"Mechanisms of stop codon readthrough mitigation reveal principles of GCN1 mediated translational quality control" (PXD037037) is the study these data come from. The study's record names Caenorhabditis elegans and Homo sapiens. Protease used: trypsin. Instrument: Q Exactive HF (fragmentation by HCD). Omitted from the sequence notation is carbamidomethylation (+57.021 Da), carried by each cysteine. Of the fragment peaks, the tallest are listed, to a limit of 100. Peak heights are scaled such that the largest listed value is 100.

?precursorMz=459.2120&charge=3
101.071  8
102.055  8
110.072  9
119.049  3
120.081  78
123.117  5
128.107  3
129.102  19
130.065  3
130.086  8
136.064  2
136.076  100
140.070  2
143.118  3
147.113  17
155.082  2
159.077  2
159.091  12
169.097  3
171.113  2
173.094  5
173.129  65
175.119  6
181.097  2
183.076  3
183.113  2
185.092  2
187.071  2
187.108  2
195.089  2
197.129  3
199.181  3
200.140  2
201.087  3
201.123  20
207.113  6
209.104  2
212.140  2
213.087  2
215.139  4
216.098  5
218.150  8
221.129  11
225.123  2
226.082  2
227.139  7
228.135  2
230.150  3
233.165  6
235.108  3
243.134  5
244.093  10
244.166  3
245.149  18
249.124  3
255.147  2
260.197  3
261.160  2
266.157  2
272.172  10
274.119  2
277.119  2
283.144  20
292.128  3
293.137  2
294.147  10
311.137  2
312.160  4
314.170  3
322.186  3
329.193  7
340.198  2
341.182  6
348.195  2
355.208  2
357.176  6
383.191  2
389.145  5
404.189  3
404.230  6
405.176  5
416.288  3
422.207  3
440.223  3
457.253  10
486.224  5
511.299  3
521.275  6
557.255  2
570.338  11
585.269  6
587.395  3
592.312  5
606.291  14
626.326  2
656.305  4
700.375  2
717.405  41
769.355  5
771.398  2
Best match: NELEAYAYQM[Oxidation]K
Certainty: very high, 99%
Mods: oxidation on M10; Formula: C60H90N14O21S; Theoretical neutral mass: 1374.6126 Da; Precursor error: +1.2 ppm; Bonds covered: 9 of 10; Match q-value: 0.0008; Source protein: Endoplasmic reticulum chaperone BiP homolog (hsp-4, P20163); Residues: 565-575; Protein's organism: Caenorhabditis elegans; Residues the ladder does not order: N1-E2
Peak labels:
  101.071 imm Q
  102.055 imm E
  129.102 y1-H2O
  130.086 y1-NH3
  136.076 imm Y
  147.113 y1
  216.098 a2
  226.082 b2-H2O
  230.150 y2-CH4SO
  244.093 b2
  277.119 y2-NH3
  293.137 y4(2+)
  294.147 y2
  314.170 LEA internal
  357.176 b3
  405.176 y3-NH3
  422.207 y3
  486.224 b4
  557.255 b5
  585.269 y4
  592.312 y5-CH4SO
  656.305 y5